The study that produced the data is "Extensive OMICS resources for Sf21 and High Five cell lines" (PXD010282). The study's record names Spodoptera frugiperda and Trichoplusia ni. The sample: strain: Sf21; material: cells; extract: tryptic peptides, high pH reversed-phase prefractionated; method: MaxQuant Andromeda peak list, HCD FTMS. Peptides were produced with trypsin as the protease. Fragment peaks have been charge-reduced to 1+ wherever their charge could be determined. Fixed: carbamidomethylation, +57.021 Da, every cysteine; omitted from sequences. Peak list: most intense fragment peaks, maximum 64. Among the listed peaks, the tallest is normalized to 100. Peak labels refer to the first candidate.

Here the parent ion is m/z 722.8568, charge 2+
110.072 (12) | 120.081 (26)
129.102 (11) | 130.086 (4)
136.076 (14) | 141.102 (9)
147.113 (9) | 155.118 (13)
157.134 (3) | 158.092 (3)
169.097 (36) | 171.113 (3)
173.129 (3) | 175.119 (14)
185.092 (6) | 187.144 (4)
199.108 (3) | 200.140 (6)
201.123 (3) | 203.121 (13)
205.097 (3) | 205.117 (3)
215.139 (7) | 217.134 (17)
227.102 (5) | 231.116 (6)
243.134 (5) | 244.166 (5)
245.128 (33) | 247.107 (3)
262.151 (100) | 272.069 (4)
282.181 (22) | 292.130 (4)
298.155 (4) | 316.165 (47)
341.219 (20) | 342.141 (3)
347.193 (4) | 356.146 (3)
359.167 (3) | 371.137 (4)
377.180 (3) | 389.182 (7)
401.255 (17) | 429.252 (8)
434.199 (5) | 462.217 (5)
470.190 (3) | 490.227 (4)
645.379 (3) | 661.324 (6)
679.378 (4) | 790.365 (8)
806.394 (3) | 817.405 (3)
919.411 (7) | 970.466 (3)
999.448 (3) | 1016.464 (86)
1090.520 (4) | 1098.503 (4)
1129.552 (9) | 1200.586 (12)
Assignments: 175.119 y1, 262.151 y2, 377.180 y3, 434.199 y4, 661.324 y6, 790.365 y7, 919.411 y8, 1016.464 y9, 1129.552 y10, 1200.586 y11, 245.128 b2, 316.165 b3, 429.252 b4, 158.092 y1-NH3, 359.167 y3-H2O, 298.155 b3-H2O, 217.134 a2, 401.255 a4, 141.102 PA-CO internal, 169.097 PA internal, 171.113 IG internal, 199.108 PE-CO internal, 227.102 PE internal, 282.181 PAL internal, 356.146 PEE internal, 470.190 PEEN internal, 120.081 Imm-F
First choice: FPALPEENIGN(+0.98)SR
Conf.: 99%
PTMs: deamidation on N11 | Chemical formula: C63H97N17O22 | Calculated monoisotopic mass: 1443.6994 Da | Precursor mass error: -0.2 ppm | Cleavages seen: 10 of 12 | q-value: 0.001 | Observed mass: 1443.699 Da